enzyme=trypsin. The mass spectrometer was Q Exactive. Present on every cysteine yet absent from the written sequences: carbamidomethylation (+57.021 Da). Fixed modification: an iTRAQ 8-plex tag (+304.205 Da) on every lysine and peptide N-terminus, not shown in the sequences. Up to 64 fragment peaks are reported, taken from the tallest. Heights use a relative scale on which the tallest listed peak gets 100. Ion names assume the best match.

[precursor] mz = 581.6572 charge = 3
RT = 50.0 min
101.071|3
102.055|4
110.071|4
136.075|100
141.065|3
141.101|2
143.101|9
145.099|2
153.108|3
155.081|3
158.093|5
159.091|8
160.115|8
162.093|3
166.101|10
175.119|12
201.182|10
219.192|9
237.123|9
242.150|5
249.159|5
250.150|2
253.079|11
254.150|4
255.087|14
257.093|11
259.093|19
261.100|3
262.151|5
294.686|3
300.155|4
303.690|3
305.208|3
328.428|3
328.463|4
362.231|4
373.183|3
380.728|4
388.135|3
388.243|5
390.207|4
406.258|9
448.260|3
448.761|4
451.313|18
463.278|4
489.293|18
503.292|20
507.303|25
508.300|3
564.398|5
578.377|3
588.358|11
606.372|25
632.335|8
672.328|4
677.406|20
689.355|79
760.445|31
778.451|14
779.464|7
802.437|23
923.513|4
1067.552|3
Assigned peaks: 101.071 (Q immonium) | 102.055 (E immonium) | 136.075 (Y immonium) | 158.093 (y1-NH3) | 175.119 (y1) | 242.150 (internal LQ) | 262.151 (y2) | 300.155 (internal LGE) | 373.183 (y3-NH3) | 390.207 (y3) | 406.258 (b1) | 489.293 (b2-H2O) | 503.292 (y4) | 507.303 (b2) | 578.377 (a3) | 588.358 (b3-H2O) | 606.372 (b3) | 632.335 (y5) | 672.328 (y6-NH3) | 677.406 (b4) | 689.355 (y6) | 760.445 (b5-H2O) | 778.451 (b5) | 802.437 (y7) | 923.513 (b6-H2O)
Peptide: TTVATYLGELQSR
ID confidence: near certain
Mods: only the fixed ones | Calculated monoisotopic mass: 1741.9517 Da | Error: -1.1 ppm | Share of listed intensity explained: 66% | Backbone bonds with an ion: 12 of 12 | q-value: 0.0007 | Protein match: Apolipoprotein E (A0A2P1C6N5) | Residues the ladder does not order: none